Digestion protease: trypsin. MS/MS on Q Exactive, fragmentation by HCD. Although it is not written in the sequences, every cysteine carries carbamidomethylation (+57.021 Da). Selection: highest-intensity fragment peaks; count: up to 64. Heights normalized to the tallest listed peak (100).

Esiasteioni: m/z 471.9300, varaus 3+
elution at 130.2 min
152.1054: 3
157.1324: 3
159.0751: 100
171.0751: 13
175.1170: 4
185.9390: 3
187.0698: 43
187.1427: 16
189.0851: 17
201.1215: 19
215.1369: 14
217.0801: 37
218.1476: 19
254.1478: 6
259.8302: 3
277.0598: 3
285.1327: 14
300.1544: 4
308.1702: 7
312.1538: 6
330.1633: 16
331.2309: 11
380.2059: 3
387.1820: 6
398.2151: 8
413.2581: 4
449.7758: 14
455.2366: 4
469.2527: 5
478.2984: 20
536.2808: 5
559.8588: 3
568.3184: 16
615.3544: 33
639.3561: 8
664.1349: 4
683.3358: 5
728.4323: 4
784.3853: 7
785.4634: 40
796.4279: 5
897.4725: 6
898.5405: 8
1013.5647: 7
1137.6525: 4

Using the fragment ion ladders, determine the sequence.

Converting the precursor at m/z 471.9300 (3+) to neutral mass gives 1412.768 Da.

y series from the C-terminal end, starting value H2O + H+ (19.018):
y2 218.1476: +199.1298 = a mass that would fit A + K
y3 331.2309: +113.0833 = L/I
y4 478.2984: +147.0675 = F
y5 615.3544: +137.0560 = H
y6 728.4323: +113.0779 = L/I
y7 785.4634: +57.0311 = G
y8 898.5405: +113.0771 = L/I
y9 1013.5647: +115.0242 = D
End of the y ladder to MH+: 400.21 = unidentified residues

In the b series, reading runs from the N-terminus and begins at a proton (1.007):
b 187.0698: +186.0625 = a mass that would fit W, or A + D, or E + G
b 300.1544: +113.0846 = L/I

From b 300.1544, y 1013.5647 and the neutral mass: 101.06 = T

What the steps support is <gap 186.0625>LTDLGLHFL<gap 199.1298>; they leave the rest open. Leu and Ile weigh the same, so both are written L.

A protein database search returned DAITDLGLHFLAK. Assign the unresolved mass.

Gap 186.0625 -> DA (186.064)
Gap 199.1298 -> AK (199.132)
Calculated mass 1412.766 Da; observed 1412.768 Da.

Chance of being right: 99%
Marked peaks: 159.0751 [a(2)], 187.0698 [b(2)], 187.1427 [internal IT-CO], 189.0851 [internal TD-CO], 201.1215 [y(2)-NH3], 215.1369 [internal IT], 217.0801 [internal TD], 218.1476 [y(2)], 285.1327 [internal HF], 300.1544 [b(3)], 308.1702 [internal GLH], 312.1538 [internal ITD-H2O], 330.1633 [internal ITD], 331.2309 [y(3)], 387.1820 [internal TDLG], 398.2151 [internal LHF], 449.7758 [y(8)++], 455.2366 [internal GLHF], 469.2527 [internal HFLA], 478.2984 [y(4)], 615.3544 [y(5)], 728.4323 [y(6)], 785.4634 [y(7)], 898.5405 [y(8)], 1013.5647 [y(9)]